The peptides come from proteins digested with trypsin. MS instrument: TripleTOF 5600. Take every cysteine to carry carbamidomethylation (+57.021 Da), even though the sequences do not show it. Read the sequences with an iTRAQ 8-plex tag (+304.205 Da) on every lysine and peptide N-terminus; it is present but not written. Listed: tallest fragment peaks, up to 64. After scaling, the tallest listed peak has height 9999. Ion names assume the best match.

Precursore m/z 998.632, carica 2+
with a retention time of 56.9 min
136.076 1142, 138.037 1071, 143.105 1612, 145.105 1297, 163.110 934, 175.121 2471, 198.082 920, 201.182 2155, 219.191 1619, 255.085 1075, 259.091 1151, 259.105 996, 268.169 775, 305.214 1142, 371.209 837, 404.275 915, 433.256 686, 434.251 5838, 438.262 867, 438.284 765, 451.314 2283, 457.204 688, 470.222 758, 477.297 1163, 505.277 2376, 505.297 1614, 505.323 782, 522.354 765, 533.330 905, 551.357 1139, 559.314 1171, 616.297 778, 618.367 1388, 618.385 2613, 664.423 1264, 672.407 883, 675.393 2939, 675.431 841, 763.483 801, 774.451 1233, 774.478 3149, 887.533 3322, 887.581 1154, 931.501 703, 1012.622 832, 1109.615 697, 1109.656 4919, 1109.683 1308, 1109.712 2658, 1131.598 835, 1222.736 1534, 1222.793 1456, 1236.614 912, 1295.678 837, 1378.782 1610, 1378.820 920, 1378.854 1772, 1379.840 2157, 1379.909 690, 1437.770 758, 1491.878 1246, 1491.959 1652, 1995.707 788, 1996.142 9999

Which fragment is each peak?
y1 +R (175.121), y5 (559.314), y6 +I (672.407), y10 (1012.622), y11 +P (1109.656), y12 +I (1222.736), y14 +GV (1378.854), y15 +I (1491.959), b1 +E (434.251), b2 +A (505.297), b3 +I (618.385), b4 +G (675.393), b5 +V (774.478), b6 +I (887.533), a2 (477.297), internal IPG (268.169), internal PGLAVI (551.357), tag ion (305.214)

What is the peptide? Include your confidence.
EAIGVIPGLAVILVGDR, 99%